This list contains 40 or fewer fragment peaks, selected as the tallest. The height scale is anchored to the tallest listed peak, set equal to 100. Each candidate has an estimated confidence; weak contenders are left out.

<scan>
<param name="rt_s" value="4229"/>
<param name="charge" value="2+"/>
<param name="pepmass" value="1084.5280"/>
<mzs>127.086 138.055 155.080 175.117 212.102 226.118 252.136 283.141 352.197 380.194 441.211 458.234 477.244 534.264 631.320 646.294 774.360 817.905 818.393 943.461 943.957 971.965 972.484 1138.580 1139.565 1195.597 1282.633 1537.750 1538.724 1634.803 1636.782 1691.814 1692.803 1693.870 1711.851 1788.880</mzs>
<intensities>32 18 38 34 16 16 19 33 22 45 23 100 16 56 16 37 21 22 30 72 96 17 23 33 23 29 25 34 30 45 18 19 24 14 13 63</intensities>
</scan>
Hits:
* GPAGPPGPPGTSGPPGLQGMPGER	0.99
Monoisotopic mass: 2167.0480 Da
Explained intensity: 84%
Cleavages seen: 14 of 23
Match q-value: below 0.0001
Organism: Rattus norvegicus
Precursor neutral mass: 2167.041 Da
Order not shown by the fragments: G1-P2, P9-T11, P14-L17, G19-M20, P21-E23
Fragment matches:
ion	m/z
a2	127.09
b2	155.08
y1	175.12
b3	226.12
internal GPP	252.14
b4	283.14
a5	352.20
b5	380.19
y4-NH3	441.21
y4	458.23
b6	477.24
b7	534.26
b8	631.32
y6	646.29
y7	774.36
y17++	817.91
y20++	943.46
y20++ iso1	943.96
y21++	971.97
y11	1138.58
y12	1195.60
y13	1282.63
y16	1537.75
y17	1634.80
y18	1691.81
b20-H2O	1692.80
y19	1788.88

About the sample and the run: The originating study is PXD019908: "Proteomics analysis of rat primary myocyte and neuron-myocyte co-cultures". Biological source: Rattus norvegicus. Protein digestion was performed with trypsin. MS/MS acquired on Q Exactive.